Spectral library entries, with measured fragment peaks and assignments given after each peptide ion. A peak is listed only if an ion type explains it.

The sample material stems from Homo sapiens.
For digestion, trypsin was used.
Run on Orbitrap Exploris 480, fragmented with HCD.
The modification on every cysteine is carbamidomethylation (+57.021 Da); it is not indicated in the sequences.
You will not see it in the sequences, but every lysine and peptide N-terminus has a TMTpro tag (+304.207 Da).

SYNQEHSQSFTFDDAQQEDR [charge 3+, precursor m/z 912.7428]
110.071 Th / 100 = Imm-H; 120.081 Th / 5 = Imm-F; 136.076 Th / 7 = Imm-Y;
158.093 Th / 5 = y1-NH3; 175.119 Th / 40 = y1; 216.098 Th / 5 = internal-SQ;
225.098 Th / 10 = internal-HS; 258.109 Th / 4 = internal-QE; 267.109 Th / 5 = internal-EH;
290.146 Th / 14 = y2; 305.214 Th / 7 = intact tag; 392.247 Th / 17 = b1;
419.189 Th / 6 = y3; 523.748 Th / 5 = b6-NH3++; 530.220 Th / 5 = y4-NH3;
532.260 Th / 38 = b6++; 547.248 Th / 5 = y4; 555.310 Th / 18 = b2;
566.770 Th / 14 = b7-H2O++; 575.776 Th / 23 = b7++; 630.798 Th / 9 = b8-H2O++;
639.805 Th / 13 = b8++; 669.353 Th / 29 = b3; 674.317 Th / 16 = b9-H2O++;
675.305 Th / 9 = y5; 683.320 Th / 13 = b9++; 746.342 Th / 61 = y6;
769.415 Th / 8 = a4; 797.411 Th / 34 = b4; 861.370 Th / 43 = y7;
898.458 Th / 16 = a5; 909.428 Th / 5 = b5-NH3; 926.454 Th / 84 = b5;
976.397 Th / 18 = y8; 1063.511 Th / 6 = b6; 1123.464 Th / 25 = y9;
1224.513 Th / 30 = y10; 1371.580 Th / 17 = y11; 1372.586 Th / 17 = y11 isotope;
1440.613 Th / 5 = y12-H2O; 1458.612 Th / 28 = y12; 1569.649 Th / 11 = y13-NH3;
1586.677 Th / 10 = y13; 1673.707 Th / 18 = y14; 1674.707 Th / 21 = y14 isotope
Est. probability: 0.99

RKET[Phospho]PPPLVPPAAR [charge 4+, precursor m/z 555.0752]
167.118 Th / 5 = internal-PP-CO; 175.119 Th / 22 = y1; 195.113 Th / 8 = internal-PP;
207.627 Th / 5 = y4++; 211.144 Th / 6 = internal-PL; 256.153 Th / 19 = y5++;
305.214 Th / 10 = intact tag; 310.213 Th / 6 = internal-PLV; 341.558 Th / 7 = b3+++;
397.220 Th / 6 = y4-NH3; 405.250 Th / 8 = internal-PPPL; 407.265 Th / 6 = internal-PPLV;
410.756 Th / 6 = y8++; 414.246 Th / 35 = y4; 459.282 Th / 18 = y9++;
494.271 Th / 16 = y5-NH3; 504.318 Th / 6 = internal-PPPLV; 511.298 Th / 96 = y5;
536.642 Th / 5 = b8+++; 553.352 Th / 100 = b4-H3PO4++; 610.366 Th / 16 = y6;
723.449 Th / 9 = y7; 755.477 Th / 10 = b8-H3PO4++; 820.505 Th / 25 = y8;
917.555 Th / 12 = y9; 1014.612 Th / 29 = y10; 1105.702 Th / 7 = b4-H3PO4
Est. probability: 0.99

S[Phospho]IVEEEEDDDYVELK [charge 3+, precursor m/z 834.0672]
136.076 Th / 77 = Imm-Y; 201.123 Th / 6 = internal-VE-CO; 229.118 Th / 9 = internal-VE;
231.061 Th / 9 = internal-DD; 241.082 Th / 17 = internal-EE-H2O; 245.077 Th / 4 = internal-ED;
259.093 Th / 16 = internal-EE; 305.215 Th / 15 = intact tag; 346.088 Th / 10 = internal-DDD;
370.125 Th / 7 = internal-EEE-H2O; 388.135 Th / 4 = internal-EEE; 451.320 Th / 100 = y1;
475.131 Th / 7 = internal-EDDD; 487.320 Th / 31 = b2-H3PO4; 564.404 Th / 64 = y2;
586.388 Th / 38 = b3-H3PO4; 656.370 Th / 9 = a3; 675.437 Th / 15 = y3-H2O;
684.365 Th / 40 = b3; 693.446 Th / 74 = y3; 715.431 Th / 32 = b4-H3PO4;
792.515 Th / 29 = y4; 813.408 Th / 29 = b4; 844.474 Th / 26 = b5-H3PO4;
942.451 Th / 25 = b5; 973.518 Th / 19 = b6-H3PO4; 1071.494 Th / 17 = b6;
1102.561 Th / 8 = b7-H3PO4; 1200.535 Th / 6 = b7; 1217.589 Th / 6 = b8-H3PO4;
1332.611 Th / 4 = b9-H3PO4; 1447.639 Th / 24 = b10-H3PO4; 1545.617 Th / 11 = b10
Est. probability: 0.99